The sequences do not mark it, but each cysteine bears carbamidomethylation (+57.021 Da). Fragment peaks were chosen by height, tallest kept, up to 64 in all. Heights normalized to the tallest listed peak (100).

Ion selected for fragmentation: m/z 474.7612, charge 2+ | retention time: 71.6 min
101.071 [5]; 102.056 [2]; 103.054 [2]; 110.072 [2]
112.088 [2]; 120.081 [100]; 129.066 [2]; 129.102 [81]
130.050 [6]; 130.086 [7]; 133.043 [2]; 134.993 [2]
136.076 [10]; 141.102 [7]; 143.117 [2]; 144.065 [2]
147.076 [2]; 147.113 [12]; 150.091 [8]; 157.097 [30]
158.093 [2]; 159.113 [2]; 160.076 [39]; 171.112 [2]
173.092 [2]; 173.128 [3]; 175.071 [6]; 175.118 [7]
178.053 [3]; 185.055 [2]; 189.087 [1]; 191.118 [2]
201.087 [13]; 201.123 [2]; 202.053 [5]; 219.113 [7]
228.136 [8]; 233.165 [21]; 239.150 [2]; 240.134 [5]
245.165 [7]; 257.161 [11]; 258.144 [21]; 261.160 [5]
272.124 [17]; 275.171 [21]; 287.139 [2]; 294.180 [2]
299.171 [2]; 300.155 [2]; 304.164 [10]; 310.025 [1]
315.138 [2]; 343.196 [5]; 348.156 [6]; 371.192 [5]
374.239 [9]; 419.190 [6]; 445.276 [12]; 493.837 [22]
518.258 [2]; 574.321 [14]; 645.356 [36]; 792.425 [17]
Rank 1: (+43.01)-LFAEAVQK - confident
Chemical formula: C43H69N11O13
Calculated monoisotopic mass: 947.5076 Da
Error: +0.2 ppm
Intensity explained: 71%
Neutral mass: 947.508 Da
Order not shown by the fragments: none
What each peak is: 101.071 is Imm-Q, 102.056 is Imm-E, 120.081 is Imm-F, 129.102 is a1, 130.086 is y1-NH3, 143.117 is int. AV-CO, 147.113 is y1, 157.097 is b1, 171.112 is int. AV, 173.092 is int. AE-CO, 191.118 is int. FA-CO, 201.087 is int. AE, 219.113 is int. FA, 228.136 is int. VQ, 257.161 is y2-H2O, 258.144 is y2-NH3, 272.124 is int. AEA, 275.171 is y2, 299.171 is int. AVQ, 300.155 is int. EAV, 304.164 is b2, 348.156 is int. FAE, 371.192 is int. AEAV, 374.239 is y3, 419.190 is int. FAEA, 445.276 is y4, 574.321 is y5, 645.356 is y6, 792.425 is y7

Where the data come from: The sample is from Homo sapiens. Experimental condition: material: colon tissue; method: LC-MS/MS, Q Exactive HF. The digesting enzyme was trypsin. MS/MS fragmentation: HCD.